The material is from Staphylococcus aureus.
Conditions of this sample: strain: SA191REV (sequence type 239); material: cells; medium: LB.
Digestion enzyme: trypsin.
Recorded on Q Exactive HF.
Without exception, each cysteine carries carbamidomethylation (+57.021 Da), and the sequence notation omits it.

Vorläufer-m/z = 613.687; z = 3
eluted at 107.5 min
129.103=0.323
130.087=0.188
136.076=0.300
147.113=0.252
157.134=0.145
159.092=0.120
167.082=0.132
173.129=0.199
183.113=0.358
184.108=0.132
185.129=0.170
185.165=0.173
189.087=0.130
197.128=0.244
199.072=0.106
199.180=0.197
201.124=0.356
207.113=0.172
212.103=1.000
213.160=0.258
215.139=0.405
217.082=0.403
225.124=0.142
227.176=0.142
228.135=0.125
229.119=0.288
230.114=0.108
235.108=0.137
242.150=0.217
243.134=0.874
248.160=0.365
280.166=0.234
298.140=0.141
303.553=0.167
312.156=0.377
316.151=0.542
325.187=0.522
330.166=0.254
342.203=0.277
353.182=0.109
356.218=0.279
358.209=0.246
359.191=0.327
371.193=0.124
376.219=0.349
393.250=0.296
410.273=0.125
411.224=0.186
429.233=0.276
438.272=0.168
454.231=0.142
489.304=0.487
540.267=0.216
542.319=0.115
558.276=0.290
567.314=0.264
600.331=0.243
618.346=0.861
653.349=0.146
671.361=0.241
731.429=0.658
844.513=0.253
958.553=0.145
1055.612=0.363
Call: ISEVLELPNLIEIQTK
Est. probability: 99%
PTMs: none
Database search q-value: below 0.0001
Protein match: DNA-directed RNA polymerase subunit beta (rpoB, Q932F8)
Protein positions: 20-35
Neutral mass: 1838.039 Da
Peak identities: {"147.113": "y1", "248.160": "y2", "376.219": "y3", "489.304": "y4", "618.346": "y5", "731.429": "y6", "844.513": "y7", "958.553": "y8", "1055.612": "y9", "201.124": "b2", "330.166": "b3", "429.233": "b4", "542.319": "b5", "671.361": "b6", "129.103": "y1-H2O", "130.087": "y1-NH3", "358.209": "y3-H2O", "359.191": "y3-NH3", "600.331": "y5-H2O", "183.113": "b2-H2O", "312.156": "b3-H2O", "411.224": "b4-H2O", "653.349": "b6-H2O", "173.129": "a2", "184.108": "PN-CO internal", "185.165": "VL-CO internal", "189.087": "SE-CO internal", "199.072": "SE-H2O internal", "199.180": "LI-CO internal", "212.103": "PN internal", "213.160": "VL internal", "215.139": "LE-CO internal", "217.082": "SE internal", "225.124": "LE-H2O internal", "227.176": "LI internal", "228.135": "NL internal", "229.119": "EV internal", "230.114": "QT internal", "242.150": "IQ internal", "243.134": "LE internal", "298.140": "SEV-H2O internal", "316.151": "SEV internal", "325.187": "LPN internal", "342.203": "EVL internal", "353.182": "EIQ-H2O internal", "356.218": "LEL internal", "371.193": "EIQ internal", "438.272": "LPNL internal", "454.231": "ELPN internal", "567.314": "PNLIE internal"}